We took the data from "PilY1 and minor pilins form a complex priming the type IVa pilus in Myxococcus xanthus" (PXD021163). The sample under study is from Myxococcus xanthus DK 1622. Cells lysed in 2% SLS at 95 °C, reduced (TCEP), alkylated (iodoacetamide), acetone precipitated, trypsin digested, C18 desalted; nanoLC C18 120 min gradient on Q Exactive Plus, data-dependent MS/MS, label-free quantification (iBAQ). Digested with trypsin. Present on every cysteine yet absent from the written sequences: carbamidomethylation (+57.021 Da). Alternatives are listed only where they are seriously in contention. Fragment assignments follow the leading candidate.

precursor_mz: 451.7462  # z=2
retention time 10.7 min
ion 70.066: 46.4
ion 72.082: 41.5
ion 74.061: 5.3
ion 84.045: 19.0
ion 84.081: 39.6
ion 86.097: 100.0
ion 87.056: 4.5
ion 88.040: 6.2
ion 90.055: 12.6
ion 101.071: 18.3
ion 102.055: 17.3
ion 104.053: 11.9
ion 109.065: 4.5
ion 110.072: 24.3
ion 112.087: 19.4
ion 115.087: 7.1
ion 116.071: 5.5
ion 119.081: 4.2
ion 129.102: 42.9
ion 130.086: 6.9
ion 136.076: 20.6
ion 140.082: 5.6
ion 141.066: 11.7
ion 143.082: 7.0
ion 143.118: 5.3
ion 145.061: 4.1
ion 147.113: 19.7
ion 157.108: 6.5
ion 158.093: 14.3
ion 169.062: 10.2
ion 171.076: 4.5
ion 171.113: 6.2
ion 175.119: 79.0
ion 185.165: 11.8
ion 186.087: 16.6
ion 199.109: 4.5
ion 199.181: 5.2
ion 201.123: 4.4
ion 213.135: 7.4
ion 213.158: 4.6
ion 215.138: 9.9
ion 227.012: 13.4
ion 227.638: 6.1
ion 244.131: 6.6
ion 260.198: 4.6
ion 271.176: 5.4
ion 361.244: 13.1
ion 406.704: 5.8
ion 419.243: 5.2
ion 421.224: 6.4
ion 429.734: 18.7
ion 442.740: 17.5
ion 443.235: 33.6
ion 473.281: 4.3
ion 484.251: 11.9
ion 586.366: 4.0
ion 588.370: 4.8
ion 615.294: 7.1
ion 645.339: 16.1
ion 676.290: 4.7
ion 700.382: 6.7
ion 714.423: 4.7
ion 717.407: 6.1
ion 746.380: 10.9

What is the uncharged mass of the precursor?
Subtract 1.00728 from the m/z and multiply the result by 2: 901.478 Da.

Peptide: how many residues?
Residues: 7.

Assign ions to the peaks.
y1 +R (175.12) | y3 +ML (419.24) | y5 +PE (645.34) | y6 +T (746.38) | b4 (484.25) | b5 +M (615.29) | y1-18 (157.11) | y1-17 (158.09) | y2-17 (271.18) | precursor-18^2 (442.74) | precursor-17^2 (443.24) | Imm-P (70.07) | Imm-T (74.06) | Imm-E-18 (84.05) | Imm-L/I (86.10) | Imm-E (102.06) | Imm-M (104.05) | Imm-R-17 (112.09)

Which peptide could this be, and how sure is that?
RTPEMLR
How sure: 0.99
Next best: -

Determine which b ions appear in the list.
b4 and b5.

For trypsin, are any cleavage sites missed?
1, located after R1.